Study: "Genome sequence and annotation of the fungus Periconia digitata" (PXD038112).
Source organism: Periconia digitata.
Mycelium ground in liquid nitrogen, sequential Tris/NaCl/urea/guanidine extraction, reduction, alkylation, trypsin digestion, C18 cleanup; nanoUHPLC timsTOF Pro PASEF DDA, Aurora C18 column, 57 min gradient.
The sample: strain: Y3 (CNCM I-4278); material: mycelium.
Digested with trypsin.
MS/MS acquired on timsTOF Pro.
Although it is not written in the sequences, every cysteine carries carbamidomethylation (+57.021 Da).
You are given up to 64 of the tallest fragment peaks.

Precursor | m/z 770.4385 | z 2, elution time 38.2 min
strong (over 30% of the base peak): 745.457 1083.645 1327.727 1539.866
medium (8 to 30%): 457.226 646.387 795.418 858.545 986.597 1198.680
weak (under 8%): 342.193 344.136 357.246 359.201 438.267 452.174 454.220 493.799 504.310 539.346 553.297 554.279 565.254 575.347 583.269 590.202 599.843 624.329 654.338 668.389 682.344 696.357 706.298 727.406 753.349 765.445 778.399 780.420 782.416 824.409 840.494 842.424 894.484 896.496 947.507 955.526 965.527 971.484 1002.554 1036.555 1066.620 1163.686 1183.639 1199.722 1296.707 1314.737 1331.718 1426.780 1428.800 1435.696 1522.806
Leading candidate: LVEDPQIVAAFLPK
Reliability: very high
Modifications: none
Elemental formula: C73H118N16O20
Precursor mass error: -5.4 ppm
Intensity explained: 87%
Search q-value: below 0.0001
Protein match: Elongation factor 3 (PDIGIT_LOCUS7130, A0A9W4UFS0)
Precursor neutral mass: 1538.862 Da
Residues whose order the peaks leave open: P13-K14
Matched peaks: 342.19 = b3, 357.25 = y3, 438.27 = int PQIV, 457.23 = b4, 493.80 = y9^2, 504.31 = y4, 554.28 = b5, 575.35 = y5, 599.84 = y11^2, 646.39 = y6, 654.34 = a6, 682.34 = b6, 745.46 = y7, 778.40 = b7-17, 795.42 = b7, 858.55 = y8, 894.48 = b8, 947.51 = b9-18, 965.53 = b9, 986.60 = y9, 1036.56 = b10, 1066.62 = y10-17, 1083.65 = y10, 1183.64 = b11, 1198.68 = y11, 1296.71 = b12, 1327.73 = y12, 1426.78 = y13, 1539.87 = p